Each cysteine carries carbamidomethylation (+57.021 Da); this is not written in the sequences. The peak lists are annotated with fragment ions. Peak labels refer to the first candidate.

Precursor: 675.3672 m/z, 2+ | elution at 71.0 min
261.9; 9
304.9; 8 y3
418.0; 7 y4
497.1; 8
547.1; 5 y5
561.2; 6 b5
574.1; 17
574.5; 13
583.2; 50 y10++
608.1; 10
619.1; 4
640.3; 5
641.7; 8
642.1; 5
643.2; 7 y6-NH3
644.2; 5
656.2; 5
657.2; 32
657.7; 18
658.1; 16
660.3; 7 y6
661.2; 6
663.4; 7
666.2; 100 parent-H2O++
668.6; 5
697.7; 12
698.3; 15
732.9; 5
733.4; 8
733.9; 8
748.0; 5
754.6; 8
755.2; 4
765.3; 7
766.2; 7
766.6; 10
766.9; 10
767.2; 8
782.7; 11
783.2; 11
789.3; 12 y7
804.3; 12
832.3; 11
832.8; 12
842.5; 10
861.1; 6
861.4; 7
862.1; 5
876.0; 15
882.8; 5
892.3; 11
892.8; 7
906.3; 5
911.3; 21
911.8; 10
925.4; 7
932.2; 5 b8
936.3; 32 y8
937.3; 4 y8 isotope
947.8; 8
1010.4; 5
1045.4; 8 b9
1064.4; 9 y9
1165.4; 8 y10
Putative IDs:
#1 ALTQFELELSAK, 99%
PTMs: none | Molecular formula: C61H100N14O20 | Precursor error: -2.9 ppm | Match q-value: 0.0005 | Neutral mass: 1348.720 Da | Stretches of unproven order: A1-L2, S10-K12

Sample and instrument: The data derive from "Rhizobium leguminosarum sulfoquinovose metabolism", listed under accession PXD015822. Sample origin: Rhizobium cf. leguminosarum. The sample: material: whole cell lysate; treatment: sulfoquinovose. Cleavage enzyme: trypsin. Note that the data were acquired on LTQ Orbitrap Elite with CID fragmentation. Low-resolution MS/MS; allow 0.5 m/z on fragment masses.